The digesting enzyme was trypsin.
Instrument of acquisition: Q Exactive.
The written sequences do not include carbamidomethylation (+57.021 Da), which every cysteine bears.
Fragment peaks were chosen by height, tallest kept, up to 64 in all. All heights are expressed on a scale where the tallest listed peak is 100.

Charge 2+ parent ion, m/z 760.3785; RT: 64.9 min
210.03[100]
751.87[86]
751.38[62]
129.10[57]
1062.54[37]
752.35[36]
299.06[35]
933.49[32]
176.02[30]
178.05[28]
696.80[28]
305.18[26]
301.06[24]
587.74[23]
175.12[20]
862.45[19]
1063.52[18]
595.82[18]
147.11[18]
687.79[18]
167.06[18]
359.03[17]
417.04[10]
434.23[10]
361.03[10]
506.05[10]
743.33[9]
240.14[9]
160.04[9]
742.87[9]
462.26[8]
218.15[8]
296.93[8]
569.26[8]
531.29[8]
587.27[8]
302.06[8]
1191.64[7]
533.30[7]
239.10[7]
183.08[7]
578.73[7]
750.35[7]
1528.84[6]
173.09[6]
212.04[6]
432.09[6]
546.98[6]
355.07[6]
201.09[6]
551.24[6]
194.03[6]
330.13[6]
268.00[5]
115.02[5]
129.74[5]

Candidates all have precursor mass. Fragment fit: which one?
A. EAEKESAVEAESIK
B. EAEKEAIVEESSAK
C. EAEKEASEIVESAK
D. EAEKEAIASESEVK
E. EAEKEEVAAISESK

The answer is C.

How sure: very strong, 99%
Marked peaks:
y1 +K 147.11
y2 +A 218.15
y3 +S 305.18
y4 +E 434.23
y5 +V 533.30
y8 +SEI 862.45
y9 +A 933.49
y10 +E 1062.54
y11 2+ +K 595.82
b2 +EA 201.09
b3 +E 330.13
b5 +KE 587.27
y1-H2O 129.10
b2-H2O 183.08
b5-H2O 569.26
a2 173.09
prec-H2O 2+ 751.38
prec-NH3 2+ 751.87